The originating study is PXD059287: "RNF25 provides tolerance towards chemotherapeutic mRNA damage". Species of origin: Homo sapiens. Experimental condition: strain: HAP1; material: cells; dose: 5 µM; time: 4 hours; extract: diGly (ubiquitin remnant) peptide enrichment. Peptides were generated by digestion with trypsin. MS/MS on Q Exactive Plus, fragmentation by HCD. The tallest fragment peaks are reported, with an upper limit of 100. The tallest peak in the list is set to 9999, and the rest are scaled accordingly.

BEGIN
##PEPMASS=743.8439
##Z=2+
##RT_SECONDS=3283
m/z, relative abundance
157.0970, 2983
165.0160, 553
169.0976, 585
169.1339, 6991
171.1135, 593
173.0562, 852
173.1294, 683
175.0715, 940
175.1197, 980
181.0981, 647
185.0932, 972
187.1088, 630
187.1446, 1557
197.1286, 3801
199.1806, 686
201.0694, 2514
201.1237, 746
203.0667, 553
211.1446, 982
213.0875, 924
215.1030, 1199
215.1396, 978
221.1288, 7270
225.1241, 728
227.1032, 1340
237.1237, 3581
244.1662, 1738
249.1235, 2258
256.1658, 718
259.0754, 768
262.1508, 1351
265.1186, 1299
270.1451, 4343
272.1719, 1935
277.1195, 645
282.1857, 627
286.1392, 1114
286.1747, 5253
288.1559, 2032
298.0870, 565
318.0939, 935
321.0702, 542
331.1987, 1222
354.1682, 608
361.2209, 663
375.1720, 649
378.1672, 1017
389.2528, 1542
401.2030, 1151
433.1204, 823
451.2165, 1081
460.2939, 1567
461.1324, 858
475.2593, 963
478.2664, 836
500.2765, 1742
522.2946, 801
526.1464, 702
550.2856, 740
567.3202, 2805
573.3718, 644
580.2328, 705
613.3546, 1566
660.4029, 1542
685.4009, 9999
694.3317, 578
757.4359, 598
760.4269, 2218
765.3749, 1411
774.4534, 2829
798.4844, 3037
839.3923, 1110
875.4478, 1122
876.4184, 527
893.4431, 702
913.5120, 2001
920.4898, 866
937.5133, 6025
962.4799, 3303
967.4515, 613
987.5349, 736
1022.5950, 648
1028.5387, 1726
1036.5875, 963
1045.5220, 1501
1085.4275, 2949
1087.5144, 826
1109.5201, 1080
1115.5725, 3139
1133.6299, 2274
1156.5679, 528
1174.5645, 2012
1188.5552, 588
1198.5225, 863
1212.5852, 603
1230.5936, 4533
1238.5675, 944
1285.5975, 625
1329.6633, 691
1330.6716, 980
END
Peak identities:
286.1747	y2 +TR(+10)
401.2030	y3 +D
500.2765	y4 +V
613.3546	y5 +I
760.4269	y6 +F
875.4478	y7 +D
962.4799	y8 +S
1109.5201	y9 +M(ox)
1238.5675	y10 +E
249.1235	b2 +TF
378.1672	b3 +E
1045.5220	y9-CH4SO
1174.5645	y10-CH4SO
221.1288	a2
Likeliest peptide: TFEM(ox)SDFIVDTR(+10)
Confidence in the match: near certain, 99%
Chemical formula: C58[13C]6H97N11[15N]4O23S | Theoretical neutral mass: 1485.6685 Da | Intensity explained: 20% | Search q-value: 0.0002 | Source protein: Filamin-B (FLNB, O75369) | Position in protein: 2017-2028 | Taxon: Homo sapiens | Neutral mass: 1485.673 Da | Order not fixed by the main ion series: T1-F2, T11-R12